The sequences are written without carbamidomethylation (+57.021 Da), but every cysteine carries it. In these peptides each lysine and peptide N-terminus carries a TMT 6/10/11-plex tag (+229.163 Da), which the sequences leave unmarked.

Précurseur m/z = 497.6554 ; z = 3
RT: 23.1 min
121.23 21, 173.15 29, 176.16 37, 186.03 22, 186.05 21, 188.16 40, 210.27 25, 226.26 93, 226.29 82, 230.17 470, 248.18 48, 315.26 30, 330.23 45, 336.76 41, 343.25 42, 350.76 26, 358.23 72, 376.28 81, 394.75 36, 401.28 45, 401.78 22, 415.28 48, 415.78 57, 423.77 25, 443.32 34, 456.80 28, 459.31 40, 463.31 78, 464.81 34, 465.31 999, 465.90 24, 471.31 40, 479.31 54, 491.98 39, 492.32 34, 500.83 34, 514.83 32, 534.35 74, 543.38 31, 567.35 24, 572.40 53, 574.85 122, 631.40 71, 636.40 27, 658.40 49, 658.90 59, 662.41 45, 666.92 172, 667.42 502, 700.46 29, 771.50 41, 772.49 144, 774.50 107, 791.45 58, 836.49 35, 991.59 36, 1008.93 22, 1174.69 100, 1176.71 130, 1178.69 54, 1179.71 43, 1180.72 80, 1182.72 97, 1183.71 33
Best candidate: IKEQASK
P(correct): 90%
Mods: only the fixed ones | Calculated mass: 1489.9437 Da | Mass error: +0.5 ppm | Matched intensity: 23% | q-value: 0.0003 | Protein match: Leucine--tRNA ligase, mitochondrial (LARS2, Q15031) | Order not shown by the fragments: none
Annotated peaks: {"y1": 376.28, "y2": 463.31, "y3": 534.35, "y4": 662.41, "y5": 791.45, "y6²⁺": 574.85, "b1": 343.25, "b2²⁺": 350.76, "b3²⁺": 415.28, "b4²⁺": 479.31, "b5²⁺": 514.83, "a1": 315.26, "precursor-NH3³⁺": 491.98, "whole tag": 230.17}

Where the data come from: Sample from Homo sapiens. Experimental condition: strain: SaOS-2; material: osteosarcoma cells; tmt mix: MST4 overexpression and empty vector control, three replicates each. The proteins underwent trypsin digestion. Recorded with HCD fragmentation (instrument: Orbitrap Fusion).